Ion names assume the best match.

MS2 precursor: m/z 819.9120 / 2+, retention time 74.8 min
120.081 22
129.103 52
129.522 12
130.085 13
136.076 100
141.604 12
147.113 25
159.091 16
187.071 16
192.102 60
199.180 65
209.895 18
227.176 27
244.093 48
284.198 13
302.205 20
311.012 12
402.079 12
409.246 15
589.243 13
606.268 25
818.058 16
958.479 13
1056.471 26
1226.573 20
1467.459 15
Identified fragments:
| m/z | ion |
|---|---|
| 147.113 | y1 +K |
| 606.268 | y5 |
| 1056.471 | y9 |
| 1226.573 | y11 +GL |
| 227.176 | b2 +LL |
| 284.198 | b3 +G |
| 129.103 | y1-H2O |
| 130.085 | y1-NH3 |
| 589.243 | y5-NH3 |
| 199.180 | a2 |
| 187.071 | GE internal |
| 244.093 | GEG internal |
| 136.076 | imm. Y |
Top candidate: LLGEGLSSYLNDTEK
Chance of being right: 0.90
Modified residues: none
Formula: C71H115N17O27
Monoisotopic mass: 1637.8148 Da
Mass error: -3.3 ppm
Share of listed intensity explained: 64%
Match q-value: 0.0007
Protein's organism: Phaeodactylum tricornutum
Observed mass: 1637.809 Da
Residues the ladder does not order: G5-L6, S7-L10, N11-E14

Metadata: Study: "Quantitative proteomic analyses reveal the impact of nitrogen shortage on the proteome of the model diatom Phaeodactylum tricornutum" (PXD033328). Derived from Phaeodactylum tricornutum. Sample conditions: strain: Pt1 CCMP2561; material: cells; time: 7 days. Protein digestion was performed with trypsin. The measurements used Q Exactive HF as the mass spectrometer and HCD for fragmentation.